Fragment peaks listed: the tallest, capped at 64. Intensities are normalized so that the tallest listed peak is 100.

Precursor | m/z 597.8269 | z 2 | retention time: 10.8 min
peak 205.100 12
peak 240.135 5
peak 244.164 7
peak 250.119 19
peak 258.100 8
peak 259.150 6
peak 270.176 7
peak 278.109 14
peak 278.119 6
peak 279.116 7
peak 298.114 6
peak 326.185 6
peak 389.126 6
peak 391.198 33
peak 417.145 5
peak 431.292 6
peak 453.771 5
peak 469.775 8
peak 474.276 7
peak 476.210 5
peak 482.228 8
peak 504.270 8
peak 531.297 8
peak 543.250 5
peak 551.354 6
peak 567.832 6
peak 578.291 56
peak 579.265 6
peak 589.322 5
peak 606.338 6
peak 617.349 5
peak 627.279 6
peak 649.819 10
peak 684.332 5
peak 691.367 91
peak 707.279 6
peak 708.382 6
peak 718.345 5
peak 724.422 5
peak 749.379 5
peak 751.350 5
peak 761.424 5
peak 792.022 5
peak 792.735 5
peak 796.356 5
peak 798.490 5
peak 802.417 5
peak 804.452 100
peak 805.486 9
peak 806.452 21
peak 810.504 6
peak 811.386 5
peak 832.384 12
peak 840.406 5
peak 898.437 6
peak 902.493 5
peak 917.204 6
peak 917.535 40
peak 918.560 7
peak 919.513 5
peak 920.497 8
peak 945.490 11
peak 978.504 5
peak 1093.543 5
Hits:
- [Carbamidomethyl]-GYLLIGSATSR, 0.70
Measured neutral mass: 1193.639 Da
Labelled peaks:
| m/z | ion |
|---|---|
| 250.12 | a2+ |
| 278.11 | b2+ |
| 391.20 | b3+ |
| 504.27 | b4+ |
| 578.29 | y6+ |
| 589.32 | p-NH3++ |
| 691.37 | y7+ |
| 761.42 | b7+ |
| 804.45 | y8+ |
| 917.54 | y9+ |

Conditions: Material from Mus musculus was analysed. Sample details: method: nanoLC-MS/MS, timsTOF Pro. Protein digestion was performed with trypsin.